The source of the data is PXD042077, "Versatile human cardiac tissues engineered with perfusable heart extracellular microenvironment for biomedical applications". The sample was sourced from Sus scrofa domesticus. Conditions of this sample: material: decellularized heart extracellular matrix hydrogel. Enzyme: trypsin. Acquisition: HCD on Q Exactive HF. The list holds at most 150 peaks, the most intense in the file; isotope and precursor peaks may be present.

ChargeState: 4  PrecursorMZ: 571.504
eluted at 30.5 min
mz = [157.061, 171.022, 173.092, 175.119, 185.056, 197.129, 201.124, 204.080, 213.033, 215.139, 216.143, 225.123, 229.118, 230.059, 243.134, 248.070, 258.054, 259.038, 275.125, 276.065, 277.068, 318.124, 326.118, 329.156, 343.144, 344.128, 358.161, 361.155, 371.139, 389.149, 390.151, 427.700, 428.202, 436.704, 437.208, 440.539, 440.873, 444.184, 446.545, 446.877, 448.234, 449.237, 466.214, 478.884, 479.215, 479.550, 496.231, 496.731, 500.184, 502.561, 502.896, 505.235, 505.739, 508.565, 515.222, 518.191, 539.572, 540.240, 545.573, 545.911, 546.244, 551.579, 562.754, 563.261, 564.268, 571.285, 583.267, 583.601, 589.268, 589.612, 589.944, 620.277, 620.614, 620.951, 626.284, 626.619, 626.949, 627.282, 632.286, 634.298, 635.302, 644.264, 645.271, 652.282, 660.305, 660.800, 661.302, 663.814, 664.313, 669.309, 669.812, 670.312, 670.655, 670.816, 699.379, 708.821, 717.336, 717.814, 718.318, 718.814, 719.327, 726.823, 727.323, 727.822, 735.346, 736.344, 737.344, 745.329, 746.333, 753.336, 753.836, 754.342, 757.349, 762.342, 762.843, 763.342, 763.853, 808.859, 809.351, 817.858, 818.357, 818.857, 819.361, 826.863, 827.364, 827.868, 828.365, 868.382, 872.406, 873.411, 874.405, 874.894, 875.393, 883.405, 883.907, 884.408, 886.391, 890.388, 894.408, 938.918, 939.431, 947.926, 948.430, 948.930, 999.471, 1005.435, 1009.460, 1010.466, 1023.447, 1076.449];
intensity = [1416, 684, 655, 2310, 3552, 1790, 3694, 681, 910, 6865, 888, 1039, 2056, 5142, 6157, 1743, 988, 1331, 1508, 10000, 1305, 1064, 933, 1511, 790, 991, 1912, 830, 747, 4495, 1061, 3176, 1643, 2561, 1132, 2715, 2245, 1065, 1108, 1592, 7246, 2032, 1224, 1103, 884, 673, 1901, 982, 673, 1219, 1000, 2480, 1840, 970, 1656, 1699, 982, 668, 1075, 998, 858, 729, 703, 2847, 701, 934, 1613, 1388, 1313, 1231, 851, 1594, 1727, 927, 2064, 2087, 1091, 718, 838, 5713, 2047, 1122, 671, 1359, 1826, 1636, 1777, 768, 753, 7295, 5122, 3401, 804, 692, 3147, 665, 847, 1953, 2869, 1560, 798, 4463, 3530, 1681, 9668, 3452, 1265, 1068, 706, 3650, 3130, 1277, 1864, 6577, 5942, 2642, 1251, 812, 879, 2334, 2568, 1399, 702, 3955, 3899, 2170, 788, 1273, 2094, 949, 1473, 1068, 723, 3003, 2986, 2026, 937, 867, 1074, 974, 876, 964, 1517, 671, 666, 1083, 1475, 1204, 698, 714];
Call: C[Carbamidomethyl]DLELEAN[Deamidated]GRDHHTADLC[Carbamidomethyl]R
Match confidence: 0.99
Chemical formula: C90H143N31O35S2; Calculated monoisotopic mass: 2281.9804 Da; Species: Sus scrofa; Neutral mass: 2281.987 Da; Order not shown by the fragments: C1-D2, G9-R10, L17-C18
Labelled peaks: internal TA (173.092), y1+ (175.119), internal DL-CO (201.124), internal LE-CO (215.139), internal LE-CO isotope (216.143), internal LE-H2O (225.123), internal DL (229.118), internal LE (243.134), a2+ (248.070), b2-H2O+ (258.054), internal HH (275.125), b2+ (276.065), b2+ isotope (277.068), y2-NH3+ (318.124), internal N[Deamidated]GR (329.156), internal DLE (358.161), a3+ (361.155), b3-H2O+ (371.139), b3+ (389.149), internal DHH (390.151), y7-H2O++ (427.700), y7-H2O++ isotope (428.202), y7++ (436.704), y7++ isotope (437.208), internal N[Deamidated]GRD (444.184), y11+++ (446.545), y11+++ isotope (446.877), y3+ (448.234), y3+ isotope (449.237), internal GRDH (466.214), y8-H2O++ (496.231), y8-H2O++ isotope (496.731), b4-H2O+ (500.184), y8++ (505.235), y8++ isotope (505.739), y13+++ (508.565), b4+ (518.191), y14+++ (551.579), y9++ (562.754), y4+ (563.261), y4+ isotope (564.268), y15+++ (589.268), y16+++ (632.286), y5+ (634.298), y5+ isotope (635.302), y11-H2O++ (660.305), y11++ (669.309), y11++ isotope (669.812), y11++ 2nd isotope (670.312), y11++ 3rd isotope (670.816), y6-H2O+ (717.336), y12-H2O++ (717.814), y6-NH3+ (718.318), y6-NH3+ isotope (719.327), y12++ (726.823), y12++ isotope (727.323), y12++ 2nd isotope (727.822), y6+ (735.346), y6+ isotope (736.344), y6+ 2nd isotope (737.344), y13-H2O++ (753.336), y13-H2O++ isotope (753.836), y13-H2O++ 2nd isotope (754.342), y13++ (762.342), y13++ isotope (762.843), y13++ 2nd isotope (763.342), y14-H2O++ (817.858), y14-NH3++ (818.357), y14-NH3++ isotope (818.857), y14-NH3++ 2nd isotope (819.361), y14++ (826.863), y14++ isotope (827.364), y14++ 2nd isotope (827.868), y14++ 3rd isotope (828.365), y7+ (872.406), y7+ isotope (873.411), y15-H2O++ (874.405), y15-NH3++ (874.894), y15-NH3++ isotope (875.393), y15++ (883.405), y15++ isotope (883.907), y15++ 2nd isotope (884.408), y16-H2O++ (938.918), y16++ (947.926), y16++ isotope (948.430), y16++ 2nd isotope (948.930), y8+ (1009.460), y8+ isotope (1010.466)